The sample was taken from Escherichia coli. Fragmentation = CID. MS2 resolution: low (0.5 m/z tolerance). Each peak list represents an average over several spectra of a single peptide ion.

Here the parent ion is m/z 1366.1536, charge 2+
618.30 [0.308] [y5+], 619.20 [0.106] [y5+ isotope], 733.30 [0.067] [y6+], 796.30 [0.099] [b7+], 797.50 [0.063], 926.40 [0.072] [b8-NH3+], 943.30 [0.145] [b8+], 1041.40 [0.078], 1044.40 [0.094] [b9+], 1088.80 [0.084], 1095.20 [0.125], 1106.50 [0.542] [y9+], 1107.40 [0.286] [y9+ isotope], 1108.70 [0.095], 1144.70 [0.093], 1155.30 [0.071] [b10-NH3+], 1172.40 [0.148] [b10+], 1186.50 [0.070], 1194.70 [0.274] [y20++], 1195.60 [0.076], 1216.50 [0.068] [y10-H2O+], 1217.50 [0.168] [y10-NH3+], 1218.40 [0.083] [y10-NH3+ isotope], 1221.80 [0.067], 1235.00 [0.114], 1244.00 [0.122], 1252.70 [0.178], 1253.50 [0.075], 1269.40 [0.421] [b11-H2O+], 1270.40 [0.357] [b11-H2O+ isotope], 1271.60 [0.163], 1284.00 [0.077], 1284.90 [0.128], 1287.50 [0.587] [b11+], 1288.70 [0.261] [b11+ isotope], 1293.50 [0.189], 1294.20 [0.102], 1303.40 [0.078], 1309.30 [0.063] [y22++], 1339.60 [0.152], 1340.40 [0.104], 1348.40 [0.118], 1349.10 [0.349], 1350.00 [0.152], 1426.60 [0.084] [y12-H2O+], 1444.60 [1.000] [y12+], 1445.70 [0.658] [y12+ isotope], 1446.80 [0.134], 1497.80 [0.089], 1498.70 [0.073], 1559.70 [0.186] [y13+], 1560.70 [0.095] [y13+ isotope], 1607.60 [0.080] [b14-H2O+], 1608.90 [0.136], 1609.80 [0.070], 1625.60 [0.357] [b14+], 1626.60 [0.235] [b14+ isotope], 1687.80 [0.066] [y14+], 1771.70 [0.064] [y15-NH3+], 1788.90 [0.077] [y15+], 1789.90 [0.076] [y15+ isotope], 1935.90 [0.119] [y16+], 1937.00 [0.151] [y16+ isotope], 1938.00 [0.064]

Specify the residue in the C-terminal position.
The residue is lysine (K).

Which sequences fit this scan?
NNDTVHDFTKDPIQPYIDGEWVK - confident, 99%